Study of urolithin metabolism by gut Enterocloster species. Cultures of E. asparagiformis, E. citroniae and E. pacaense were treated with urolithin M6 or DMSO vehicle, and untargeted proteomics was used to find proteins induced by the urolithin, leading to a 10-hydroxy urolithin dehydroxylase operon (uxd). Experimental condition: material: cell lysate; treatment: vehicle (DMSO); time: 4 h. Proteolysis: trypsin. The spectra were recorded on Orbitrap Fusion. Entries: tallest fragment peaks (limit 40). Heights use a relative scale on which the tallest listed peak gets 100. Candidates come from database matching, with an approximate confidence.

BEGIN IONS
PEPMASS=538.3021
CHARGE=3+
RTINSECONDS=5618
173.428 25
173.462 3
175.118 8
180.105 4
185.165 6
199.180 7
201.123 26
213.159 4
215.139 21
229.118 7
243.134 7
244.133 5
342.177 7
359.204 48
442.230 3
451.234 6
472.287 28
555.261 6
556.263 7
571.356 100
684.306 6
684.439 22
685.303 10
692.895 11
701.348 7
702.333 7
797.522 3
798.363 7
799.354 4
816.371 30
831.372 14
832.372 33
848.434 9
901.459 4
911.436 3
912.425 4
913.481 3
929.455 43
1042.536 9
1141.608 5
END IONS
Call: DLTEDKNIIVIPSR, 99%
PTMs: none
Calculated mass: 1611.8832 Da
Mass error: +0.8 ppm
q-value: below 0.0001
Source protein: DAK2 domain fusion protein YloV (ABID13_001511, A0AA41FI50)
Protein positions: 415-428
Species: Enterocloster citroniae
Order not shown by the fragments: D1-L2, T3-K6, P12-S13
Ion assignments:
175.118,y1+
359.204,y3+
180.105,y3++
472.287,y4+
571.356,y5+
684.439,y6+
797.522,y7+
692.895,y12++
229.118,b2+
702.333,b6+
816.371,b7+
929.455,b8+
1042.536,b9+
1141.608,b10+
342.177,y3-NH3+
685.303,b6-NH3+
798.363,b7-H2O+
912.425,b8-NH3+
201.123,a2+
901.459,a8+
185.165,int(IV-CO)
213.159,int(IV)
215.139,int(LT)